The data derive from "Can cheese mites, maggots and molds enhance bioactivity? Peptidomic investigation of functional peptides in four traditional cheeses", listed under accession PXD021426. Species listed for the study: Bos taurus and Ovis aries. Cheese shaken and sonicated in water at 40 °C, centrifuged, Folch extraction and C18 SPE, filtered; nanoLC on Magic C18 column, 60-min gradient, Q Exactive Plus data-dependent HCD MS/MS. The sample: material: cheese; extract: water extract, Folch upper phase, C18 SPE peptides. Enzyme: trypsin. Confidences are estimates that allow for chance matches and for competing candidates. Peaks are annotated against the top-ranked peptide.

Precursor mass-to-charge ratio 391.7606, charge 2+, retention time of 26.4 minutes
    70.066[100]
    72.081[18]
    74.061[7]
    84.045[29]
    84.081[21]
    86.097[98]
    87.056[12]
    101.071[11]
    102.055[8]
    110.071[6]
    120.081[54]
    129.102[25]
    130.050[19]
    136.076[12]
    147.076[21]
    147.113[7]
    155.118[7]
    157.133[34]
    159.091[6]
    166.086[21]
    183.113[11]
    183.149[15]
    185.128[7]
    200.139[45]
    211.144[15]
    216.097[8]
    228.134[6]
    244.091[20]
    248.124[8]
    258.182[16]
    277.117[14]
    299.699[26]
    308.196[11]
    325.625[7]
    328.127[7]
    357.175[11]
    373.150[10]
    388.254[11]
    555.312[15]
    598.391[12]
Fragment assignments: none
Proposed peptide: unassigned
Measured neutral mass: 781.507 Da